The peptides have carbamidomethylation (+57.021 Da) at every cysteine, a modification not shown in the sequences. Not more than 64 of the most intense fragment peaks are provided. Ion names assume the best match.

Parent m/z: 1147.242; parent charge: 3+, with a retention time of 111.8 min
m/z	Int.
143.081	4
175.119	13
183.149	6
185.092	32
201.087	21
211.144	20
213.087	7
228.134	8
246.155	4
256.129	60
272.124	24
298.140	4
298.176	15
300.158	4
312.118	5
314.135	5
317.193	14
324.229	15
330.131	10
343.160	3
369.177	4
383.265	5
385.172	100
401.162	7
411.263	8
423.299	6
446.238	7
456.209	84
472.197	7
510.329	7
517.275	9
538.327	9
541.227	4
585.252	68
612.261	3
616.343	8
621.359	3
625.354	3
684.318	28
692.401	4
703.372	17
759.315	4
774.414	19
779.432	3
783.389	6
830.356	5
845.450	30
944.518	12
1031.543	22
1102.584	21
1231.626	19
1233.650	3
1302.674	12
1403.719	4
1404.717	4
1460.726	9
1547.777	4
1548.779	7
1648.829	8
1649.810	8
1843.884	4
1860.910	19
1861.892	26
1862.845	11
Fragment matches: 175.119 = y1 +R, 246.155 = y2 +A, 317.193 = y3 +A, 446.238 = y4 +E, 517.275 = y5 +A, 616.343 = y6 +V, 703.372 = y7 +S, 774.414 = y8 +A, 845.450 = y9 +A, 944.518 = y10 +V, 1031.543 = y11 +S, 1102.584 = y12 +A, 1231.626 = y13 +E, 1302.674 = y14 +A, 1403.719 = y15 +T, 1460.726 = y16 +G, 1547.777 = y17 +S, 1648.829 = y18 +T, 1860.910 = y20 +PD, 185.092 = b2 +[+42.0106]-AA, 256.129 = b3 +A, 385.172 = b4 +E, 456.209 = b5 +A, 585.252 = b6 +E, 684.318 = b7 +V, 783.389 = b8 +V, 300.158 = y6-NH3^2, 1843.884 = y20-NH3, 228.134 = a3, 143.081 = int AA, 183.149 = int PL-CO, 201.087 = int AE, 211.144 = int PL, 213.087 = int PD, 272.124 = int AAE, 298.176 = int SPL, 312.118 = int EAE-H2O, 314.135 = int PDT, 324.229 = int PLI, 330.131 = int EAE, 343.160 = int AAEA, 411.263 = int SPLI, 423.299 = int PLIV, 538.327 = int PLIVD, 1404.717 = y15 M+1, 1548.779 = y17 M+1
Possible sequences:
1. [+42.0106]-AAAEAEVVSPLIVDTAPDTSGTAEASVAASVAEAAR, 99%
Formula: C145H239N39O57 | Explained intensity: 88% | Bond coverage: 26 of 35 | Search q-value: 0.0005 | From protein: Pseudouridylate synthase TRUB1 (Trub1, Q8C0D0) | Residues: 2-37 | Protein's organism: Mus musculus | Residues the ladder does not order: A1-A2, S9-A16, P17-D18

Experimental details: Material from Mus musculus was analysed. Recorded for this sample: strain: C57BL/6; material: primary cortical neurons (embryonic, 7 days in vitro); medium: neurobasal medium with B27; extract: N-terminal peptide enrichment (TAILS); fraction: fraction 2. Digest: trypsin. Mass spectrometer: LTQ Orbitrap. Fragmentation method: HCD.